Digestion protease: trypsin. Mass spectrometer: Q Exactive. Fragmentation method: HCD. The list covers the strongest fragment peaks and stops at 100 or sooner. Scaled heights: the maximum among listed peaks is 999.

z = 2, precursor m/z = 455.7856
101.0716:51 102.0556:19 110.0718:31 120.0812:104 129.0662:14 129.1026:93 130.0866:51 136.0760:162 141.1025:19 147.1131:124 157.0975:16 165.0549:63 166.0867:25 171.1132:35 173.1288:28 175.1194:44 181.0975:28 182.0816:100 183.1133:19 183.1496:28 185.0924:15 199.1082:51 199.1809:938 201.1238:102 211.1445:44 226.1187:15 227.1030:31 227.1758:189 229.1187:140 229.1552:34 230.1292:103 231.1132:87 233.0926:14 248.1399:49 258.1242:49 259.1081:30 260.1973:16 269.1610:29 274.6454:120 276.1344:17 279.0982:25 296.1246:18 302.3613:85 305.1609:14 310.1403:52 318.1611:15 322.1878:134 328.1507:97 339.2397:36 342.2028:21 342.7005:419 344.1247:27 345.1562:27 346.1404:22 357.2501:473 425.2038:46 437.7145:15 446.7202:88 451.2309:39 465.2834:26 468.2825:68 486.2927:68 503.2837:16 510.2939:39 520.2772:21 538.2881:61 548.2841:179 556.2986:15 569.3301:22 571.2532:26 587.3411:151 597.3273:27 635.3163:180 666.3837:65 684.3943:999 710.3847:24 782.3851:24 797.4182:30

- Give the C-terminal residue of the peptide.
  Lysine [K].

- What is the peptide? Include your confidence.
  IIPTEPLK, 0.99

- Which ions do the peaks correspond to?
  - y6, 684.39
- a2, 199.18
- y3, 357.25
- y6^2, 342.70
- b2, 227.18
- y5, 587.34
- y1, 147.11
- int. PTE, 328.15
- y1-H2O, 129.10
- y4, 486.29
- y4-H2O, 468.28
- y6-H2O, 666.38
- int. PTEPL, 538.29
- int. PTE-H2O, 310.14
- int. PT, 199.11
- y1-NH3, 130.09
- int. PTEP, 425.20
- int. IP, 211.14
- y3-H2O, 339.24
- int. PT-CO, 171.11
- int. EP, 227.10
- int. IP-CO, 183.15
- int. PT-H2O, 181.10
- y5-H2O, 569.33
- imm(E), 102.06
- y2, 260.20

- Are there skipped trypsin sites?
  No site was missed.

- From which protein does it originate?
  Alpha-2-macroglobulin (JBJ86_02540, A0AAN5T038), residues 1783 to 1790 (other genes whose proteins hold it: 1).